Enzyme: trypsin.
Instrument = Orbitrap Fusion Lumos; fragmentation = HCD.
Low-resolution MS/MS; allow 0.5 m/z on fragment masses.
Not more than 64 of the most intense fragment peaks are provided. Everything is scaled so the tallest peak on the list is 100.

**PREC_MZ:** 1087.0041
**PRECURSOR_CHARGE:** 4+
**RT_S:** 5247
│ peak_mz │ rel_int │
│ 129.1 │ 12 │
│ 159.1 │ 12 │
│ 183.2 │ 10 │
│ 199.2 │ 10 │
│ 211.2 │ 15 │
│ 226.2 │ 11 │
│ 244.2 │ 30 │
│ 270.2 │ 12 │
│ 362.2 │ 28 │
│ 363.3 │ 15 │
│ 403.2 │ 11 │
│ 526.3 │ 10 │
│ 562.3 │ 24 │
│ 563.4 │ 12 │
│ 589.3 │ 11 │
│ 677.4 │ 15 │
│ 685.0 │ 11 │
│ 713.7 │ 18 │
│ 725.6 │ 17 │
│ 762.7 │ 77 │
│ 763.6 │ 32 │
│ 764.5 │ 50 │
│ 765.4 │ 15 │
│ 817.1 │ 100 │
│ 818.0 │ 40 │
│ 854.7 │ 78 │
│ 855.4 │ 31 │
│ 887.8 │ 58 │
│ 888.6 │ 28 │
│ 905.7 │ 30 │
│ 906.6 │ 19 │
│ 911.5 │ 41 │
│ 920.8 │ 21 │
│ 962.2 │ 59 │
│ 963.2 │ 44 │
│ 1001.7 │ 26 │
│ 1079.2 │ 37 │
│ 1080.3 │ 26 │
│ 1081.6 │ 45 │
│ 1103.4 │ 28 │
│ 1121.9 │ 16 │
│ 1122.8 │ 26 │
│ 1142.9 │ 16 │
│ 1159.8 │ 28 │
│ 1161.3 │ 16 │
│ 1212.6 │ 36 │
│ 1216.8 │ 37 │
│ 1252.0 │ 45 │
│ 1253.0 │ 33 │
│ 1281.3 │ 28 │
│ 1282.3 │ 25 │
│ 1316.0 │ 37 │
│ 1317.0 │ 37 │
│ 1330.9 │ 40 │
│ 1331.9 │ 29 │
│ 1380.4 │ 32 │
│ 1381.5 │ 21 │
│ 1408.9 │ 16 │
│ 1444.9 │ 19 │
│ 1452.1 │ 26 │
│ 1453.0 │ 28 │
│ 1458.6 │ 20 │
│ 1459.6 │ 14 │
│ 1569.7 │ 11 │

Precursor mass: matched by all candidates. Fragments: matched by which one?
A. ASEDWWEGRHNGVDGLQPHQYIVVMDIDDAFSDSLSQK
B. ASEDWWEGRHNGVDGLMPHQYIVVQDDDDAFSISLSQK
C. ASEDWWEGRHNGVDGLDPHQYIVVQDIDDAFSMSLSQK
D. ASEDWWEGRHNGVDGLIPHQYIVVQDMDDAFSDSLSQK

ASEDWWEGRHNGVDGLIPHQYIVVQDMDDAFSDSLSQK, labeled D. Matched b and y fragment ions: 16 for A, 13 for B, 21 for C and 28 for D.

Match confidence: 0.99
Ion assignments:
129.1,y1-H2O
270.2,b3-H2O
362.2,y3
403.2,b4
562.3,y5
563.4,y5 13C
589.3,b5
677.4,y6
685.0,b11++
713.7,b12++
762.7,b20+++ or b13++
764.5,y7
765.4,y7 13C
817.1,b21+++
854.7,b22+++
887.8,b23+++
905.7,b16++
911.5,y8
920.8,b24+++
962.2,b17++
1001.7,b26+++ or b18-H2O++
1079.2,b19++
1212.6,y11
1281.3,b22++
1330.9,b23++
1380.4,b24++
1458.6,y13
1459.6,y13 13C
1569.7,y14-NH3